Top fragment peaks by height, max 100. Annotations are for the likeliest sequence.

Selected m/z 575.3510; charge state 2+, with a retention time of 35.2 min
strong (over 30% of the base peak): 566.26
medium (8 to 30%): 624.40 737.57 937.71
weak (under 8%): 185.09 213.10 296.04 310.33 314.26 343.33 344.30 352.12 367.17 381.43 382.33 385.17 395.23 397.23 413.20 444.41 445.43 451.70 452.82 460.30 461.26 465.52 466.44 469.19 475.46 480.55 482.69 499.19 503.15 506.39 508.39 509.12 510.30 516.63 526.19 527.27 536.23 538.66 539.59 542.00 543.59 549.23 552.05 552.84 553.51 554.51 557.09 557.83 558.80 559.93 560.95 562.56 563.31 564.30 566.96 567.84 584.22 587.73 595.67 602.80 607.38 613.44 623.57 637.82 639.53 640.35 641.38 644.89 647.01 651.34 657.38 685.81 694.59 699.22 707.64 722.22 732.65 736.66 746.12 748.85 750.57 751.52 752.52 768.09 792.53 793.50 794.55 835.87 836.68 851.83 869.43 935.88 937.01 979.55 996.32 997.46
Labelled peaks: {"382.33": "y3 +TQK(+6.02)", "510.30": "y4 +Q", "624.40": "y5 +N", "737.57": "y6 +I", "836.68": "y7 +V", "937.71": "y8 +T", "213.10": "b2 +VL", "413.20": "b4 +TV", "607.38": "y5-NH3", "395.23": "b4-H2O", "508.39": "b5-H2O", "623.57": "b6-NH3", "750.57": "b7-H2O", "566.26": "parent-H2O++"}
Best candidate: VLTVINQTQK(+6.02) [very strong, 99%]
PTMs: a heavy SILAC label on K10 | Elemental formula: C44[13C]6H90N14O16 | Cleavages seen: 6 of 9 | Protein: Large ribosomal subunit protein uL29 (Rpl35, Q6ZWV7) | Residues whose order the peaks leave open: V1-L2, T8-K10

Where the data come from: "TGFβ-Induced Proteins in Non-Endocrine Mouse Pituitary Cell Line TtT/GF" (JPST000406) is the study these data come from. The sample material stems from Mus musculus. Sample conditions: strain: TtT/GF; material: cultured cells; silac mix: vehicle (light) and SB431542 TGFβ receptor I inhibitor (heavy); fraction: fraction 14. Peptides were generated by digestion with trypsin. The peptides were measured on LTQ Orbitrap. Low-resolution MS/MS; allow 0.5 m/z on fragment masses.